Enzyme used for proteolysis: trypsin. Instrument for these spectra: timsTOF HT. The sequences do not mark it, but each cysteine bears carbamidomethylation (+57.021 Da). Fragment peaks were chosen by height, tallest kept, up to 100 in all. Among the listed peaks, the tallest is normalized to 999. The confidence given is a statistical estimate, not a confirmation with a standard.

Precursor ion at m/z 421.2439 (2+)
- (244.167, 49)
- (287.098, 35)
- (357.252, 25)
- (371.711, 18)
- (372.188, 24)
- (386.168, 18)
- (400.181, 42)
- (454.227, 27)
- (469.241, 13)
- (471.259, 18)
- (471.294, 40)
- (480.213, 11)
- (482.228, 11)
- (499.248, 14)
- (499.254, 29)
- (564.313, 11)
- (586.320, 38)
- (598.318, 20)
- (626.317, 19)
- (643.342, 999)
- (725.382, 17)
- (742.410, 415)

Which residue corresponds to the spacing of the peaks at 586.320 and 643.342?
For a gap of 57.022, the match is glycine (G), with residue mass 57.021.

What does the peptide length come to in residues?
The peptide has 8 residues.

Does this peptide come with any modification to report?
The answer is no.

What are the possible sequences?
VVGDNLPK
Match probability: 0.99
Lower-ranked matches: none

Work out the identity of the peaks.
244.167	y2
357.252	y3
471.294	y4
586.320	y5
643.342	y6
742.410	y7
371.711	y7^2
598.318	b6
626.317	y6-17
725.382	y7-17
287.098	int. GDN
386.168	int. VGDN
400.181	int. GDNL

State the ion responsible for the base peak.
Peak m/z 643.342 -> y6: the last 6 residues (GDNLPK), charge 1+.

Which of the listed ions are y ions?
y2, y3, y4, y5, y6 and y7.

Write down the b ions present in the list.
b6.

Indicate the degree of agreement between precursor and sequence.
+3.2 ppm, based on a calculated m/z of 421.2425.